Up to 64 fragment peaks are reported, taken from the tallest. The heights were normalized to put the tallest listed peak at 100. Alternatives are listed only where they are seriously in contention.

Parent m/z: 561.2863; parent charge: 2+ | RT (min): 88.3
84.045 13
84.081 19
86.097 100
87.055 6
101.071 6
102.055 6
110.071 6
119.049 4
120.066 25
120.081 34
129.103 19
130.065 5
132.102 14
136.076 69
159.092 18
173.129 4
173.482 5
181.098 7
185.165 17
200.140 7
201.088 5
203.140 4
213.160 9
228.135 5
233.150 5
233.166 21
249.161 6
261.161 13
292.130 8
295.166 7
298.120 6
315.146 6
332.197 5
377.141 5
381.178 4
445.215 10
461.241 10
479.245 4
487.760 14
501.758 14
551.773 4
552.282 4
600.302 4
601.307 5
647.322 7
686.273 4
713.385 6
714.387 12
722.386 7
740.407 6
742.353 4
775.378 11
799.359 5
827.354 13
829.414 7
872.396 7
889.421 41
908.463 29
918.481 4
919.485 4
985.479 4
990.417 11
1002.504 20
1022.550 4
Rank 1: FLAEWQNIT [99%]
Calculated monoisotopic mass: 1120.5553 Da
Matched intensity: 49%
Bonds covered: 7 of 8
From protein: Amino acid transporter heavy chain SLC3A2 (SLC3A2, P08195)
Ions assigned:
84.045 13 imm(E-H2O)
84.081 19 unassigned
86.097 100 imm(L/I)
87.055 6 imm(N)
101.071 6 imm(Q)
102.055 6 y1-H2O
110.071 6 unassigned
119.049 4 unassigned
120.066 25 y1
120.081 34 imm(F)
129.103 19 unassigned
130.065 5 unassigned
132.102 14 unassigned
136.076 69 unassigned
159.092 18 imm(W)
173.129 4 unassigned
173.482 5 unassigned
181.098 7 unassigned
185.165 17 unassigned
200.140 7 internal NI-CO
201.088 5 internal AE
203.140 4 unassigned
213.160 9 unassigned
228.135 5 internal NI
233.150 5 y2
233.166 21 a2
249.161 6 unassigned
261.161 13 b2
292.130 8 unassigned
295.166 7 unassigned
298.120 6 unassigned
315.146 6 internal WQ
332.197 5 b3
377.141 5 unassigned
381.178 4 unassigned
445.215 10 unassigned
461.241 10 b4
479.245 4 unassigned
487.760 14 unassigned
501.758 14 unassigned
551.773 4 unassigned
552.282 4 p-H2O²⁺
600.302 4 unassigned
601.307 5 unassigned
647.322 7 b5
686.273 4 unassigned
713.385 6 unassigned
714.387 12 unassigned
722.386 7 unassigned
740.407 6 unassigned
742.353 4 unassigned
775.378 11 b6
799.359 5 unassigned
827.354 13 unassigned
829.414 7 unassigned
872.396 7 b7-NH3
889.421 41 b7
908.463 29 unassigned
918.481 4 unassigned
919.485 4 unassigned
985.479 4 b8-NH3
990.417 11 unassigned
1002.504 20 b8
1022.550 4 unassigned

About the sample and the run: Organism: Homo sapiens. Sample conditions: run type: fraction series; strain: SK-N-MC expressing HLA-A*02:01; material: cells; health: Ewing sarcoma; treatment: interferon gamma; dose: 100 IU/mL; time: 24 h; extract: HLA class I peptides (bb7.2 immunoprecipitation); fraction: 5. Enzyme: none (no digestion step). Which instrument and fragmentation? Orbitrap Fusion and HCD.